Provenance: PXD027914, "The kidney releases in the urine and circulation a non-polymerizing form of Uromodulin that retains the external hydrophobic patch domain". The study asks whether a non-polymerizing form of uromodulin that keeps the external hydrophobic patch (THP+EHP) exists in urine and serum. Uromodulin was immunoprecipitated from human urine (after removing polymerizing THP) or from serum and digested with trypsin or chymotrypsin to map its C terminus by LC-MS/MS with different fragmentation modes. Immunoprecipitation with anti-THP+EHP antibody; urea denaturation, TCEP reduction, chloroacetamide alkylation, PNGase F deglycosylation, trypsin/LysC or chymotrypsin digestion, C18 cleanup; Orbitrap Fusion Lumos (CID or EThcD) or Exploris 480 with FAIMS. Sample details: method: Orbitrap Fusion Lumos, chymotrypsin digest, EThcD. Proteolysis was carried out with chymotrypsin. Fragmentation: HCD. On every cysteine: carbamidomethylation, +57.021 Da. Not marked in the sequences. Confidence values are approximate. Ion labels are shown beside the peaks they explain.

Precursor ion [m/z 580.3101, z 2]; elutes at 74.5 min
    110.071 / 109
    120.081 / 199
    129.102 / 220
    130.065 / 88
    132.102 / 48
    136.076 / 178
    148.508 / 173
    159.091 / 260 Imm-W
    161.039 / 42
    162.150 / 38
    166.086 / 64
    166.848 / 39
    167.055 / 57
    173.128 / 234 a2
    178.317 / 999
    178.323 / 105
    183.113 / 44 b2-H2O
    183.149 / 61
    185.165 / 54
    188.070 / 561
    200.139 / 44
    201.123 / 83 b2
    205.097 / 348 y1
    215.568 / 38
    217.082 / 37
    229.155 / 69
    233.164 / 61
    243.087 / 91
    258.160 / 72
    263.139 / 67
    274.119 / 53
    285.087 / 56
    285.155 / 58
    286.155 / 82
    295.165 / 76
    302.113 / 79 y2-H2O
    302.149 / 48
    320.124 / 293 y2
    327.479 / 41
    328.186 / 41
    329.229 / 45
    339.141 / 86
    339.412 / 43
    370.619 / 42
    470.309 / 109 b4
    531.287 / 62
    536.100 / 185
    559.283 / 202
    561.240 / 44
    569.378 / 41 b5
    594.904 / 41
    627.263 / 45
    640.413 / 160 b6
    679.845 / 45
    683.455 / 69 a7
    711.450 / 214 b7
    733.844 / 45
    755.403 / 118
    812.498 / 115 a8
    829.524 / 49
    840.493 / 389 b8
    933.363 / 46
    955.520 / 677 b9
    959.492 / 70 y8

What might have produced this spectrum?
SILRVAAEDW - secure

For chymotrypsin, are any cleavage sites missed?
Count: 1. Location: after L3.

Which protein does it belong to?
Immunoglobulin alpha-2 heavy chain (P0DOX2), residues 398 to 407 (not unique: other genes encoding it, 2).

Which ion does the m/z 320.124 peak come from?
At m/z 320.124 the ion is y2, which denotes the last 2 residues (DW), charge 1+.

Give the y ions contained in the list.
y1, y2 and y8.